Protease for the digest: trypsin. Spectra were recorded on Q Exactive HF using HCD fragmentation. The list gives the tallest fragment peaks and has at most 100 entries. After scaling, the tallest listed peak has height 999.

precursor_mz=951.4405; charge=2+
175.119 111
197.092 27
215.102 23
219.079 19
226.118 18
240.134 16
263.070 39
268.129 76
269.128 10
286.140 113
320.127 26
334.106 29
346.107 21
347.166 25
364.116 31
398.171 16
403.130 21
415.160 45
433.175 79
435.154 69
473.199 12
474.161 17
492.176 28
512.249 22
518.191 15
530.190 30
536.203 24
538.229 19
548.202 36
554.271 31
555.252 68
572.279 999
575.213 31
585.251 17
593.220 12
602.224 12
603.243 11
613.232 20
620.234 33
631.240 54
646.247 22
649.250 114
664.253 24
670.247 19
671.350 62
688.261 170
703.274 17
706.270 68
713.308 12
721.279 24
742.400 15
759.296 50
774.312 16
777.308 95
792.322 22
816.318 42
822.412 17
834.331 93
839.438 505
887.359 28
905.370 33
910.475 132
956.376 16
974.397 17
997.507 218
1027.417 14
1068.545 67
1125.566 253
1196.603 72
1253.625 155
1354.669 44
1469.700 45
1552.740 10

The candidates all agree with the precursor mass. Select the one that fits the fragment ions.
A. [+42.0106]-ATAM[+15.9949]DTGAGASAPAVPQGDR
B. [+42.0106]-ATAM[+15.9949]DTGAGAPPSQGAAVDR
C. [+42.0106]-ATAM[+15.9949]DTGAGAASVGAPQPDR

A; [+42.0106]-ATAM[+15.9949]DTGAGASAPAVPQGDR.

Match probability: 99%
Fragment matches:
y5	572.279
y8	839.438
y12	1125.566
y10	997.507
b7-H2O	688.261
y14	1253.625
y9	910.475
b6	649.250
b3	286.140
y1	175.119
b8	777.308
b9	834.331
b4	433.175
b3-H2O	268.129
y13	1196.603
int(TAM[+15.9949]D)	435.154
y5-NH3	555.252
b7	706.270
y11	1068.545
y6	671.350
b6-H2O	631.240
b8-H2O	759.296
y16	1469.700
y15	1354.669
b9-H2O	816.318
int(M[+15.9949]D)	263.070
b5	548.202
b10	905.370
y5-H2O	554.271
int(M[+15.9949]DT)	364.116
b5-H2O	530.190
int(AM[+15.9949]D)	334.106
b10-H2O	887.359
b2-H2O	197.092
int(TAM[+15.9949])	320.127
y3	347.166
b2	215.102
int(M[+15.9949]DT-H2O)	346.107
int(AM[+15.9949])	219.079
int(PQ)	226.118
b11-H2O	974.397
b6-CH4SO	585.251
y8-NH3	822.412
int(APA)	240.134
b8-CH4SO	713.308
y17-CH4SO	1552.740